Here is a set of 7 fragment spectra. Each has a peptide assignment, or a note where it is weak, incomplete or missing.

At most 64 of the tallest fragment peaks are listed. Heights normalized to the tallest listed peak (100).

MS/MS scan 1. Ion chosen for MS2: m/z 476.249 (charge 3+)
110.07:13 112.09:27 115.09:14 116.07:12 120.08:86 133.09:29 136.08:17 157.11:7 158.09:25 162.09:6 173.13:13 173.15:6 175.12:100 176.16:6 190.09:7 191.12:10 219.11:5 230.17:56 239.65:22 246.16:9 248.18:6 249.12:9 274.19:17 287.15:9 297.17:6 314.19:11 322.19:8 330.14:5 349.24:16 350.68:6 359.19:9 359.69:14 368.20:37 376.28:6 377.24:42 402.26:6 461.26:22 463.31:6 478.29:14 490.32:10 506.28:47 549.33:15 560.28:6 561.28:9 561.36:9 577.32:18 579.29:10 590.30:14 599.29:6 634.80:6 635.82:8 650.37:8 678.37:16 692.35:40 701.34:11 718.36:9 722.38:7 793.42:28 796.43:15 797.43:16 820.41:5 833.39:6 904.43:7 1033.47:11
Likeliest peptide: [+229.1629]-FEADQQ[+0.9840]FRR
Certainty: 99%
Elemental formula: C60[13C]4H96N17[15N]O19
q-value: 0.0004
Matched peaks:
- 112.09: R-NH3 immonium
- 120.08: F immonium
- 157.11: y1-H2O
- 158.09: y1-NH3
- 175.12: y1
- 230.17: tag ion
- 239.65: y3²⁺
- 314.19: y2-NH3
- 349.24: a1
- 359.69: y5-NH3²⁺
- 368.20: y5²⁺
- 377.24: b1
- 461.26: y3-NH3
- 478.29: y3
- 506.28: b2
- 549.33: a3
- 561.28: int(QQ[+0.9840]FR)
- 577.32: b3
- 590.30: y4-NH3
- 692.35: b4
- 718.36: y5-NH3
- 820.41: b5
- 833.39: y6-NH3
- 904.43: y7-NH3
- 1033.47: y8-NH3

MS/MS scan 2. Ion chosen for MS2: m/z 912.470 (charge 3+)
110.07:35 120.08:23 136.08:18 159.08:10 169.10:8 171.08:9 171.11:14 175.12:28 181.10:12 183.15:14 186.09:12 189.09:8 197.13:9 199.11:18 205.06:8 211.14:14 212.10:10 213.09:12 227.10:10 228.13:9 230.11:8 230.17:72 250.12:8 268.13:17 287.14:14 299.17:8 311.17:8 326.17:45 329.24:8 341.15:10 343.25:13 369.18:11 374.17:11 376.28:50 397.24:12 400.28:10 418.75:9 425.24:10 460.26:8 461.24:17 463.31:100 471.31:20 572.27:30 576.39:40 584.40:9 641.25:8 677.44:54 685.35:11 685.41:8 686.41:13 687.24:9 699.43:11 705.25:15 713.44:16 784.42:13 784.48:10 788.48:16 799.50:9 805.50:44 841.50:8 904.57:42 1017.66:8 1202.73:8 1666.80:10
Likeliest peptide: TDM[+15.9949]GGSSAPLDVPTSTGQIVQTISK[+229.1629]
Certainty: 90%
Elemental formula: C112[13C]4H196N29[15N]O43S
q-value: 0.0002
Protein match: LD36273p (sni, Q9W3H4)
Organism: Drosophila melanogaster
Matched peaks:
- 189.09: a2
- 230.17: tag ion
- 287.14: int(TGQ)
- 299.17: int(GQI)
- 326.17: int(PLD)
- 374.17: int(STGQ)
- 376.28: y1
- 425.24: int(PLDV)
- 463.31: y2
- 572.27: int(PTSTGQ)
- 576.39: y3
- 677.44: y4
- 705.25: b8-H2O
- 788.48: y5-NH3
- 805.50: y5
- 904.57: y6
- 1017.66: y7
- 1202.73: y9

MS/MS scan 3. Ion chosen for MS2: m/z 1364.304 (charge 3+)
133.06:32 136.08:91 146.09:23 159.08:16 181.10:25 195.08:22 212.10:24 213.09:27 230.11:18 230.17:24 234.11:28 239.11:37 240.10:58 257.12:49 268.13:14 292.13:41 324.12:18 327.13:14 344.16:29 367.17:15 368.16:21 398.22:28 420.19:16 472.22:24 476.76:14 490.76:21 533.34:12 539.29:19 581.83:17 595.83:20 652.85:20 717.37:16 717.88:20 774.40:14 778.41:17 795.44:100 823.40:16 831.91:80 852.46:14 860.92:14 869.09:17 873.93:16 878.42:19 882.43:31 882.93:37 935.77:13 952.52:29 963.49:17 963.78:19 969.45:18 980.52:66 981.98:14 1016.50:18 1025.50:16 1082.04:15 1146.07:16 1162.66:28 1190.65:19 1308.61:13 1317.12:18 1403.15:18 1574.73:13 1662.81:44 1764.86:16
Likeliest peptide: [+229.1629]-FRFDGQPINENDTPTSLEM[+15.9949]EEGDTIEVYQQQTGG
Certainty: 90%
Elemental formula: C171[13C]4H265N44[15N]O66S
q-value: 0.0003
Protein match: Small ubiquitin-related modifier (Sumo, O97102)
Organism: Drosophila melanogaster
Matched peaks:
- 133.06: y2
- 136.08: Y immonium
- 159.08: int(TG)
- 212.10: int(QT-H2O)
- 230.11: int(QT)
- 230.17: tag ion
- 234.11: y3
- 257.12: int(QQ)
- 292.13: int(YQ)
- 344.16: y4-H2O
- 398.22: b4²⁺
- 420.19: int(YQQ)
- 472.22: y5-H2O
- 490.76: b6²⁺
- 533.34: b2
- 539.29: b7²⁺
- 595.83: b8²⁺
- 652.85: b9²⁺
- 717.37: b10²⁺
- 717.88: b10²⁺ isotope
- 774.40: b11²⁺
- 778.41: b4-NH3
- 795.44: b4
- 823.40: b12-NH3²⁺
- 831.91: b12²⁺
- 852.46: b5
- 882.43: b13²⁺
- 882.93: b13²⁺ isotope
- 952.52: a6
- 963.49: b6-NH3
- 980.52: b6
- 1016.50: b16-NH3²⁺
- 1146.07: b18²⁺
- 1162.66: a8
- 1190.65: b8
- 1662.81: b12

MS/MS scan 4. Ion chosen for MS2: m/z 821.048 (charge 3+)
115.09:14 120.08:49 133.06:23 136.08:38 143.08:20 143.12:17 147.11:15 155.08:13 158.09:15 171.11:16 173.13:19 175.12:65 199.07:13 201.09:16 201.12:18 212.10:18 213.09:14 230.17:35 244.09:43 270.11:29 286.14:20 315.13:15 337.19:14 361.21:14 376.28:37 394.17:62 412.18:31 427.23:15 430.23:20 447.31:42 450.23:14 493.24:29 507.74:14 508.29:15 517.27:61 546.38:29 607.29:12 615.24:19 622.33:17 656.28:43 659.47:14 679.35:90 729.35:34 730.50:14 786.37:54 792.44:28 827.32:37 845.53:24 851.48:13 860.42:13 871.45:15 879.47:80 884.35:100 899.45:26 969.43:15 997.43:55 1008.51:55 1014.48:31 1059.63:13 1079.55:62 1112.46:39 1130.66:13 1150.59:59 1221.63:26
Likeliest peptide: [+229.1629]-MSS[+79.9663]PDGLDQAAAESLGNSFVR
Certainty: 50%
Close rivals: [+229.1629]-MS[+79.9663]SPDGLDQAAAESLGNSFVR 45%
The peaks do not settle the modification site.
Protein match: Acetyl-CoA carboxylase, isoform A (Acc, A1Z784)
Organism: Drosophila melanogaster
Matched peaks, taking the likeliest candidate:
- 115.09: int(AA-CO)
- 120.08: F immonium
- 143.08: int(AA)
- 143.12: int(GL-CO)
- 158.09: y1-NH3
- 171.11: int(GL)
- 173.13: int(SL-CO)
- 175.12: y1
- 201.09: int(AE)
- 201.12: int(SL)
- 213.09: int(PD)
- 230.17: tag ion
- 244.09: int(DQ)
- 270.11: int(PDG)
- 286.14: int(DGL)
- 315.13: int(DQA)
- 361.21: b1
- 430.23: b2-H2O
- 508.29: y4
- 517.27: b3-H3PO4
- 615.24: b3
- 622.33: y5
- 679.35: y6
- 729.35: b5-H3PO4
- 786.37: b6-H3PO4
- 792.44: y7
- 827.32: b5
- 879.47: y8
- 884.35: b6
- 899.45: b7-H3PO4
- 969.43: a7
- 997.43: b7
- 1008.51: y9
- 1014.48: b8-H3PO4
- 1079.55: y10
- 1112.46: b8
- 1150.59: y11
- 1221.63: y12

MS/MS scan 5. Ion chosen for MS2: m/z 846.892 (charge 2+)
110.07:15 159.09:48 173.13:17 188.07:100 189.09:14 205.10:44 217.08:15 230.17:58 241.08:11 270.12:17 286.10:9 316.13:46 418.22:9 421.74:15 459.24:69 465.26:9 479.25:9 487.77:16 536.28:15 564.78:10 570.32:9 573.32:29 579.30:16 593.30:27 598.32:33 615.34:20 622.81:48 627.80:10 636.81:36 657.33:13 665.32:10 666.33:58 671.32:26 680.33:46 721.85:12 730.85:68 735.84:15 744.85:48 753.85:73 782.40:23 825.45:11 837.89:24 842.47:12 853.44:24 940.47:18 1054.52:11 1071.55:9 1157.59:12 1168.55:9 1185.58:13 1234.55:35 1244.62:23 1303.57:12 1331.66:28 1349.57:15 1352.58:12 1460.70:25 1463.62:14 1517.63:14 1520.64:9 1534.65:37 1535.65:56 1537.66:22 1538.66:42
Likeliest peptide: [+229.1629]-GGDRPSASNGGSSEW
Certainty: 99%
Elemental formula: C66[13C]4H106N21[15N]O27
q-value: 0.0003
Protein match: Eukaryotic translation initiation factor 3 subunit A (eIF3a, Q9VN25)
Organism: Drosophila melanogaster
Matched peaks:
- 159.09: W immonium
- 189.09: int(SE-CO)
- 205.10: y1
- 217.08: int(SE)
- 230.17: tag ion
- 316.13: y2-H2O
- 459.24: b3
- 479.25: b8²⁺
- 536.28: b9²⁺
- 564.78: b10²⁺
- 593.30: b11²⁺
- 598.32: b4-NH3
- 615.34: b4
- 627.80: b12-H2O²⁺
- 636.81: b12²⁺
- 671.32: b13-H2O²⁺
- 680.33: b13²⁺
- 735.84: b14-H2O²⁺
- 744.85: b14²⁺
- 782.40: b6-NH3
- 837.89: precursor-H2O²⁺
- 853.44: b7-NH3
- 940.47: b8-NH3
- 1054.52: b9-NH3
- 1071.55: b9
- 1157.59: a11
- 1168.55: b11-NH3
- 1185.58: b11
- 1234.55: y12
- 1349.57: y13

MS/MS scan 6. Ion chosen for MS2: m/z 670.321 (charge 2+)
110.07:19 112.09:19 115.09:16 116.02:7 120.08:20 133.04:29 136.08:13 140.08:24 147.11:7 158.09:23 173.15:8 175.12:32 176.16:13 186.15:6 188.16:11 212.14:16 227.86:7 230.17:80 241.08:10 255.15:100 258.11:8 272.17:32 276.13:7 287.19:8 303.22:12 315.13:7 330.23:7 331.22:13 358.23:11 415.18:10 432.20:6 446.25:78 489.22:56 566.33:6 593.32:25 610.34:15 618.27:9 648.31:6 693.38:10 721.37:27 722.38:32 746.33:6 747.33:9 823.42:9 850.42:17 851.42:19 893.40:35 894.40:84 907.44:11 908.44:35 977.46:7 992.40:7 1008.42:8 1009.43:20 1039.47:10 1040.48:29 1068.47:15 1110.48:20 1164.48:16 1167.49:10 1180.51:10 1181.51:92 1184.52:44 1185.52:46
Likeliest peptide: [+229.1629]-TDFQEGC[+57.0215]PR picked at isotope +1
Certainty: 99%
Elemental formula: C53[13C]4H88N15[15N]O19S
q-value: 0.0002
Protein match: Persulfide dioxygenase ETHE1, mitochondrial (CG30022;CG30023, Q86PD3)
Organism: Drosophila melanogaster
Matched peaks:
- 112.09: R-NH3 immonium
- 120.08: F immonium
- 133.04: C(cam) immonium
- 158.09: y1-NH3
- 175.12: y1
- 230.17: tag ion
- 255.15: y2-NH3
- 272.17: y2
- 303.22: a1
- 315.13: int(QEG)
- 331.22: b1
- 415.18: y3-NH3
- 432.20: y3
- 446.25: b2
- 489.22: y4
- 593.32: b3
- 618.27: y5
- 693.38: a4
- 721.37: b4
- 722.38: b4 isotope
- 746.33: y6
- 747.33: y6 isotope
- 850.42: b5
- 851.42: b5 isotope
- 893.40: y7
- 894.40: y7 isotope
- 907.44: b6
- 908.44: b6 isotope
- 1008.42: y8
- 1009.43: y8 isotope

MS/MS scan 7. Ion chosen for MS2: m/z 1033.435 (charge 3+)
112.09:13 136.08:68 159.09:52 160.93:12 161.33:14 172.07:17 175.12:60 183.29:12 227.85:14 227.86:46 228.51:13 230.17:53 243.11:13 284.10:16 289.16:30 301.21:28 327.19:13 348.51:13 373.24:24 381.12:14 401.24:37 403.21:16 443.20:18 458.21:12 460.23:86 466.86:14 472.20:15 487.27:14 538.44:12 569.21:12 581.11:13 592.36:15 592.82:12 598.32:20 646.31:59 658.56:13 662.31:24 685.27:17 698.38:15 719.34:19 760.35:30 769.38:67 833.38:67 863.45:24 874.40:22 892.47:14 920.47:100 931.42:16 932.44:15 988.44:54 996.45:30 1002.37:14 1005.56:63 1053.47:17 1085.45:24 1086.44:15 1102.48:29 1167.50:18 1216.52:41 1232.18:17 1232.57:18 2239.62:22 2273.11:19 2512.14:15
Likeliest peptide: [+229.1629]-GNM[+15.9949]GGGNYGNQN[+0.9840]GGGNWNNGGNNWGNNR picked at isotope +1
Certainty: 80%
Close rivals: [+229.1629]-GNM[+15.9949]GGGNYGNQNGGGN[+0.9840]WNNGGNNWGNNR picked at isotope +1 5%
Matched peaks, taking the likeliest candidate:
- 112.09: R-NH3 immonium
- 136.08: Y immonium
- 159.09: W immonium
- 172.07: int(GN)
- 175.12: y1
- 230.17: tag ion
- 243.11: int(NQ)
- 289.16: y2
- 373.24: a2
- 401.24: b2
- 403.21: y3
- 443.20: y4-NH3
- 460.23: y4
- 472.20: int(GNWN)
- 598.32: b5-CH4SO
- 646.31: y5
- 662.31: b5
- 719.34: b6
- 760.35: y6
- 769.38: b7-CH4SO
- 833.38: b7
- 874.40: y7
- 931.42: y8
- 932.44: b8-CH4SO
- 988.44: y9
- 996.45: b8
- 1053.47: b9
- 1085.45: y10-NH3
- 1102.48: y10
- 1167.50: b10
- 1216.52: y11

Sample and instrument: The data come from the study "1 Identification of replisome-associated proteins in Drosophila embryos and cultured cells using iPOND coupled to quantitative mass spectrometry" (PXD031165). Sample species: Drosophila melanogaster. Sample conditions: extract: iPOND streptavidin pull-down of EdU-labelled nascent chromatin; multiplexed conditions: EdU pulse and thymidine chase replicates. Protein digestion was performed with trypsin. For these spectra the fragmentation method was HCD.